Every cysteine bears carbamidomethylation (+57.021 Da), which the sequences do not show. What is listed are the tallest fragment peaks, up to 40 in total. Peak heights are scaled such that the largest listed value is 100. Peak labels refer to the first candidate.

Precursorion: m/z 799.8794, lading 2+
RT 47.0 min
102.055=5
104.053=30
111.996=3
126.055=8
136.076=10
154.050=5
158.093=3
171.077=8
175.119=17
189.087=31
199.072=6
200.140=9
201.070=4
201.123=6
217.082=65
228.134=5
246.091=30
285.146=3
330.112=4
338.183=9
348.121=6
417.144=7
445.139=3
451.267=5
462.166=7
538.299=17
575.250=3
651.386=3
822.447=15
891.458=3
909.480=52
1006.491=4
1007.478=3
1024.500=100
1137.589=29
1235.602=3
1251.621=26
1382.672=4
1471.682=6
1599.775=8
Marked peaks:
- imm E, 102.06
- imm M, 104.05
- imm Y, 136.08
- y1-NH3, 158.09
- y1, 175.12
- a2, 189.09
- b2-H2O, 199.07
- int NI-CO, 200.14
- int LS, 201.12
- b2, 217.08
- int NI, 228.13
- int MN, 246.09
- b3-H2O, 330.11
- y2, 338.18
- b3, 348.12
- b4-NH3, 445.14
- y3, 451.27
- b4, 462.17
- y4, 538.30
- b5, 575.25
- y5, 651.39
- y7, 822.45
- y8, 909.48
- y9-H2O, 1006.49
- y9-NH3, 1007.48
- y9, 1024.50
- y10, 1137.59
- y12, 1382.67
Leading candidate: SEMNIDSGNLSLYR
Confidence in the match: 0.99
Theoretical neutral mass: 1597.7406 Da
Precursor error: +2.3 ppm
Matched intensity: 85%
Source protein: TldD/PmbA (TPE_2188, S5ZPV5)
Precursor neutral mass: 1597.744 Da

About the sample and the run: Recorded for this sample: organism: Treponema pedis; material: cell pellet. The proteins were cleaved with trypsin. Instrument used: Q Exactive.